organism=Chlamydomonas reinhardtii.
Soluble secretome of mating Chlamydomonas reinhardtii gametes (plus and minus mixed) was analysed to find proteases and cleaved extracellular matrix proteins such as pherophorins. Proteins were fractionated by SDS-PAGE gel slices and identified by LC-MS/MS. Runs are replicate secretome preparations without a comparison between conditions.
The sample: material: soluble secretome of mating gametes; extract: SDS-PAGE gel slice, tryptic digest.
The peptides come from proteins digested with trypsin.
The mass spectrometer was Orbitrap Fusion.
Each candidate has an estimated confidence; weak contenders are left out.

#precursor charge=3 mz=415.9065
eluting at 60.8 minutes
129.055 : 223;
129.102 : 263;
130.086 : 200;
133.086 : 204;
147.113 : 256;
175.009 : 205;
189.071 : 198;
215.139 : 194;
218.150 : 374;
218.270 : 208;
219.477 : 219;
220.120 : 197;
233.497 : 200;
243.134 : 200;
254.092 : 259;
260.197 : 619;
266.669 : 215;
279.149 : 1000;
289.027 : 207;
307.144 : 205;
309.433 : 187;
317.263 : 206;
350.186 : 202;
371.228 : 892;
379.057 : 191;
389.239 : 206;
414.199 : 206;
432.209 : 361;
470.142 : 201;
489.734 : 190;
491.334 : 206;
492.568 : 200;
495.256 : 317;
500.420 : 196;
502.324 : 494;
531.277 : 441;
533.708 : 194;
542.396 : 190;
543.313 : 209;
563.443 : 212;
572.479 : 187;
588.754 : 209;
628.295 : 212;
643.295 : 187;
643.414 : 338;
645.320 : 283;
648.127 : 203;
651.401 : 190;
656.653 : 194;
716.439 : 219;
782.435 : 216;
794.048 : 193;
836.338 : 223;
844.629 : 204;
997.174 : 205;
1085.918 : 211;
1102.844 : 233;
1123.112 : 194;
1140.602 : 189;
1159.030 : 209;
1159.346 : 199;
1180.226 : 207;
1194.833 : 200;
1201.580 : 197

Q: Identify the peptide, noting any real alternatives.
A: KESSVNVLEIK
Conf.: 0.99
Other candidates: none

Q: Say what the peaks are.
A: 147.113 (y1), 260.197 (y2), 389.239 (y3), 502.324 (y4), 432.209 (b4), 531.277 (b5), 645.320 (b6), 129.102 (y1-H2O), 130.086 (y1-NH3), 371.228 (y3-H2O), 414.199 (b4-H2O), 628.295 (b6-NH3)

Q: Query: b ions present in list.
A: b4, b5 and b6.

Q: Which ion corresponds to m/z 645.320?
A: The signal at m/z 645.320 corresponds to b6, namely the first 6 residues (KESSVN), charge 1+.

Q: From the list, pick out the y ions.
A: y1, y2, y3 and y4.

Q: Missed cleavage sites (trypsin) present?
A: Cleavage did not occur after K1; the total is 1.